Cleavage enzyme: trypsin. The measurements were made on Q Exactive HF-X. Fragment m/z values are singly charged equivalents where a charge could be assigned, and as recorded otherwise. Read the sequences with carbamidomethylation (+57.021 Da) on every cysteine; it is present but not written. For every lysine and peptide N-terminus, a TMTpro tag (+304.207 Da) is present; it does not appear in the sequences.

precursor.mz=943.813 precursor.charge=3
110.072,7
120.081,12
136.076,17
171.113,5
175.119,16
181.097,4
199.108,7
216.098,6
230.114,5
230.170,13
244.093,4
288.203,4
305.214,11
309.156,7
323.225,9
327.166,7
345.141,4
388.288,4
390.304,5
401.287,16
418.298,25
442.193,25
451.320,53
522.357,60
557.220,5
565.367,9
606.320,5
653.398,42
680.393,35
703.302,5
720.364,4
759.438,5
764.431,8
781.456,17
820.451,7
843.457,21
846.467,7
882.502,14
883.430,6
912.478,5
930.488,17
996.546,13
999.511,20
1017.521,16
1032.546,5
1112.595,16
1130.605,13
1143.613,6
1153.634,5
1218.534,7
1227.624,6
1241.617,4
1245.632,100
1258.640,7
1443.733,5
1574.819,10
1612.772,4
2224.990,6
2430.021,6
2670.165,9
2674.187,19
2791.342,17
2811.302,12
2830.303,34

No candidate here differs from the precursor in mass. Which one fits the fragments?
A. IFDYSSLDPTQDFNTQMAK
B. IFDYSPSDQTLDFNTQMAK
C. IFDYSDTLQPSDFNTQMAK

Choose A, IFDYSSLDPTQDFNTQMAK. Matched ions (b and y): 17 for A, 13 for B and 13 for C.

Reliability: 0.99
Ion assignments: 120.08: imm(F) | 136.08: imm(Y) | 171.11: internal-PT-CO | 181.10: internal-PT-H2O | 199.11: internal-PT | 216.10: internal-NT | 230.11: internal-TQ | 244.09: internal-QD | 305.21: tag ion | 309.16: internal-PTQ-H2O | 327.17: internal-PTQ | 345.14: internal-TQD | 390.30: a_1 | 418.30: b_1 | 442.19: internal-DPTQ | 451.32: y_1 | 522.36: y_2 | 565.37: b_2 | 653.40: y_3 | 680.39: b_3 | 703.30: internal-PTQDFN | 764.43: y_4-NH3 | 781.46: y_4 | 843.46: b_4 | 882.50: y_5 | 912.48: b_5-H2O | 930.49: b_5 | 996.55: y_6 | 999.51: b_6-H2O | 1017.52: b_6 | 1112.60: b_7-H2O | 1130.61: b_7 | 1143.61: y_7 | 1227.62: b_8-H2O | 1241.62: y_8-NH3 | 1245.63: b_8 | 1258.64: y_8 | 1443.73: b_10